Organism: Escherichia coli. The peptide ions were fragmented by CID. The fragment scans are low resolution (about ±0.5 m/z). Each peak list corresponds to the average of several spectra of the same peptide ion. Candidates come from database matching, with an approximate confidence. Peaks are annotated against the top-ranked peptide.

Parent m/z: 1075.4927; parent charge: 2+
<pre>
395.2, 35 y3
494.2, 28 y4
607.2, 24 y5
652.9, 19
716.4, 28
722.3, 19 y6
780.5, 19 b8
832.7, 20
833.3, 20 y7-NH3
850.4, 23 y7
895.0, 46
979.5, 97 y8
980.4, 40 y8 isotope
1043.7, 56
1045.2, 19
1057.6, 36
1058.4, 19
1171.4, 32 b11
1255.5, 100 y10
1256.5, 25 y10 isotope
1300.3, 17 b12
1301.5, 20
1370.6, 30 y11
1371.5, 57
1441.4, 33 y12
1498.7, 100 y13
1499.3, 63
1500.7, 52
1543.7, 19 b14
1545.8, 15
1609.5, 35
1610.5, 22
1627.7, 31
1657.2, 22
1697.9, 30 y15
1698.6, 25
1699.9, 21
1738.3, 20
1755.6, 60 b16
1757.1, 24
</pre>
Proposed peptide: AM(ox)AYAQGADYLEQDLVM(ox)TK - 0.99
Formula: C92H144N22O33S2
Monoisotopic mass: 2148.9708 Da
Matched intensity: 54%
Bonds covered: 11 of 18
Source protein: Glycerophosphodiester phosphodiesterase, periplasmic (glpQ, P09394)
Protein positions: 52-70
Stretches of unproven order: A1-Y4, A5-Q6, Y10-L11, M17-K19